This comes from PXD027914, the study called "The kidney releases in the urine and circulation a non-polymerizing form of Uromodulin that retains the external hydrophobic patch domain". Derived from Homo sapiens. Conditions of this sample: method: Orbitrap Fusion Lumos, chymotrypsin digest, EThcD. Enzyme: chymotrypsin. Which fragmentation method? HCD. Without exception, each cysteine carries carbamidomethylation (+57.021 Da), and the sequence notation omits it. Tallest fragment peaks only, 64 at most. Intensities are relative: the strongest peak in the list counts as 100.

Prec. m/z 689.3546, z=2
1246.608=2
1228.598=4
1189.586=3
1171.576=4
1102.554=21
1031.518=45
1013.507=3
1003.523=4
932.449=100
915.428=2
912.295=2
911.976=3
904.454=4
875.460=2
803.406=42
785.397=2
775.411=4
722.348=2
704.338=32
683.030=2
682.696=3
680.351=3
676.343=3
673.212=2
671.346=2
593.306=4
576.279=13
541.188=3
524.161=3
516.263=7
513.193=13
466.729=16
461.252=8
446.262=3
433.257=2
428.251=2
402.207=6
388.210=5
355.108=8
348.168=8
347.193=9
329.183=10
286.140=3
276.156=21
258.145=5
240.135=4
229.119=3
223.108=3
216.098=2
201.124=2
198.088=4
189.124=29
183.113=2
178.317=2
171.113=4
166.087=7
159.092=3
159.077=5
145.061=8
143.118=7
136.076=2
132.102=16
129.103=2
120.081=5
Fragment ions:
  132.102 y1
  189.124 y2
  276.156 y3
  347.193 y4
  446.262 y5
  348.168 b3
  461.252 b4
  576.279 b5
  704.338 b6
  803.406 b7
  402.207 b7++
  932.449 b8
  466.729 b8++
  1031.518 b9
  516.263 b9++
  1102.554 b10
  1189.586 b11
  1246.608 b12
  171.113 y2-H2O
  258.145 y3-H2O
  329.183 y4-H2O
  428.251 y5-H2O
  785.397 b7-H2O
  915.428 b8-NH3
  1013.507 b9-H2O
  1171.576 b11-H2O
  1228.598 b12-H2O
  183.113 a2
  433.257 a4
  676.343 a6
  775.411 a7
  904.454 a8
  1003.523 a9
  680.351 parent-H2O++
  145.061 internal SG
  159.077 internal AS
  198.088 internal ASG-H2O
  201.124 internal LD-CO
  216.098 internal ASG
  229.119 internal LD
Candidate peptides: {"(-17.03)-QVHLDQVEVASGL": 0.99}
Mods: cyclisation to pyroglutamate on the N-terminus
Formula: C60H96N16O21
Calculated mass: 1376.6936 Da
Precursor error: +0.8 ppm
Bonds covered: 10 of 12
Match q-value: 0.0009
Species: Homo sapiens
Observed mass: 1376.695 Da
Residues the ladder does not order: Q1-H3